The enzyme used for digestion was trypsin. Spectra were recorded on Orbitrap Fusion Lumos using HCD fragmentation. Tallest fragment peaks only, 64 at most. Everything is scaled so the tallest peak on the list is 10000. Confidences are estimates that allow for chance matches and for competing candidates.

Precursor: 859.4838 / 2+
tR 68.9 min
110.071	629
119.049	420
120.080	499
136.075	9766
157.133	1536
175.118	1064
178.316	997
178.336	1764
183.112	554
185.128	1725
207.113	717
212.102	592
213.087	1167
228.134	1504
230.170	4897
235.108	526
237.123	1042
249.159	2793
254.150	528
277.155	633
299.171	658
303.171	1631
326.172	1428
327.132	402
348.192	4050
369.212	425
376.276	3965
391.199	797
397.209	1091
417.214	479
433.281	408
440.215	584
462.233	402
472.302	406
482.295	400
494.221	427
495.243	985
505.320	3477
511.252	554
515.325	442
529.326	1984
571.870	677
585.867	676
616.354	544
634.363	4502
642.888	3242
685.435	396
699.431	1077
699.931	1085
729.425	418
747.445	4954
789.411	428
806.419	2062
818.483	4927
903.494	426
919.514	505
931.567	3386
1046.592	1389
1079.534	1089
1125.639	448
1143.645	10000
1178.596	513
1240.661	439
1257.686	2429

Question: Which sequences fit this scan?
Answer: LAYINPDLALEEK(tmt) (99%)

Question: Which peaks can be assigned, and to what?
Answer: y1+ 376.276, y2+ 505.320, y3+ 634.363, y4+ 747.445, y5+ 818.483, y6+ 931.567, y7+ 1046.592, y8+ 1143.645, y9+ 1257.686, b2+ 185.128, b3+ 348.192, y3-H2O+ 616.354, y8-H2O+ 1125.639, y9-NH3+ 1240.661, a2+ 157.133, internal-AY-CO 207.113, internal-NP 212.102, internal-PD 213.087, internal-IN 228.134, internal-AY 235.108, internal-YI-CO 249.159, internal-YI 277.155, internal-PDL 326.172, internal-NPD 327.132, internal-YIN 391.199, internal-PDLA 397.209, internal-INPD 440.215, internal-AYIN 462.233, imm(Y) 136.075, intact tag 230.170

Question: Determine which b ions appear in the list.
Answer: b2 and b3.

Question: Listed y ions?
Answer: y1, y2, y3, y4, y5, y6, y7, y8 and y9.

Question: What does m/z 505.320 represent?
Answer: m/z 505.320 is identified as y2+, representing the last 2 residues (EK), charge 1+.

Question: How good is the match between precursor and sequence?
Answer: Theory gives m/z 859.4823; the error is then +1.7 ppm.